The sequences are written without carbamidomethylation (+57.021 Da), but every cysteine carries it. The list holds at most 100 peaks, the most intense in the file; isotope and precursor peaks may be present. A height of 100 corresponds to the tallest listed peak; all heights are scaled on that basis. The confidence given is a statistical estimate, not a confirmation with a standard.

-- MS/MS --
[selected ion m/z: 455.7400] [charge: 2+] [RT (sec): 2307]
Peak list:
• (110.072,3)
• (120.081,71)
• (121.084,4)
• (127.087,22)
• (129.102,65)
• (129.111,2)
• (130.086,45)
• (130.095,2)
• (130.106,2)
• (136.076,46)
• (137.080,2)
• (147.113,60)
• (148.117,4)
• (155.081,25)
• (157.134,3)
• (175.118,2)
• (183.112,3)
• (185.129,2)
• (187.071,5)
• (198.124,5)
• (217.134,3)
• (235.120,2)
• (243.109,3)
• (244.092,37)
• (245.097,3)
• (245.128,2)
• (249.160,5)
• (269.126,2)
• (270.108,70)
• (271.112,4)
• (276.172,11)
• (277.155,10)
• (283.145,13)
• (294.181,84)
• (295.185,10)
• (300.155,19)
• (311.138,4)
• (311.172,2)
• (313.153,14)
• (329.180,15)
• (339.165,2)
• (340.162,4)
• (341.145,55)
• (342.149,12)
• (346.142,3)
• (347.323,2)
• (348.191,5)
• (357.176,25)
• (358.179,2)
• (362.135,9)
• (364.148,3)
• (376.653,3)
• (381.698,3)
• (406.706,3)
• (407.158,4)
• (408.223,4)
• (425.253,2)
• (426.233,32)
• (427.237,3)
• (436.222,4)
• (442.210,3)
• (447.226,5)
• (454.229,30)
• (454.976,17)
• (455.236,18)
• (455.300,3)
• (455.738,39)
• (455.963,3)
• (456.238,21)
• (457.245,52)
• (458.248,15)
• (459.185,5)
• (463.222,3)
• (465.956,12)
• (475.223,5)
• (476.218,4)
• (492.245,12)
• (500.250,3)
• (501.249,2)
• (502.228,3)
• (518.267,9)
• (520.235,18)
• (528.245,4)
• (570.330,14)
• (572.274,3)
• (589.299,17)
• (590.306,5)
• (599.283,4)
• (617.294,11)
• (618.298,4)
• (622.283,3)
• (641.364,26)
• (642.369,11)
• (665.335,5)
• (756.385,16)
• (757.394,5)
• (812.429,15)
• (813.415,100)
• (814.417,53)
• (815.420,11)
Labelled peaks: y(1) +K (147.113) | y(2) +F (294.181) | y(4) +LY (570.330) | y(5) +A (641.364) | y(6) +N[Deamidated] (756.385) | y(7) +G (813.415) | b(2) +PG (155.081) | b(3) +N[Deamidated] (270.108) | b(4) +A (341.145) | b(6) +LY (617.294) | y(1)-H2O (129.102) | y(1)-NH3 (130.086) | y(2)-H2O (276.172) | y(2)-NH3 (277.155) | b(5)-H2O (436.222) | b(6)-H2O (599.283) | a(2) (127.087) | a(4) (313.153) | a(6) (589.299) | precursor-NH3^2 (447.226) | precursor^2 (455.738) | AL-CO internal (157.134) | AL internal (185.129) | N[Deamidated]A internal (187.071) | GN[Deamidated]A internal (244.092) | YF-CO internal (283.145) | N[Deamidated]AL internal (300.155) | YF internal (311.138) | ALY internal (348.191) | GN[Deamidated]AL internal (357.176) | imm(F) (120.081) | imm(Y) (136.076) | imm(F) iso1 (121.084) | imm(Y) iso1 (137.080) | y(1) iso1 (148.117) | GN[Deamidated]A internal iso1 (245.097) | b(3) iso1 (271.112) | y(2) iso1 (295.185) | b(4) iso1 (342.149) | GN[Deamidated]AL internal iso1 (358.179) | precursor^2 iso1 (456.238) | a(6) iso1 (590.306) | b(6) iso1 (618.298) | y(5) iso1 (642.369) | y(6) iso1 (757.394) | y(7) iso1 (814.417) | y(7) iso2 (815.420)
Peptide call: PGN[Deamidated]ALYFK
Estimated confidence: 90%
Modified residues: deamidation on N3 | Formula: C44H63N9O12 | Intensity explained: 74% | Cleavages seen: 6 of 7 | Protein match: Delta-sarcoglycan (SGCD, Q92629) | Position in protein: 97-104 | Protein's organism: Homo sapiens | Order not fixed by the main ion series: L5-Y6

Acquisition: This sample is of Homo sapiens origin. The enzyme used for digestion was trypsin. Fragment ions were generated by HCD.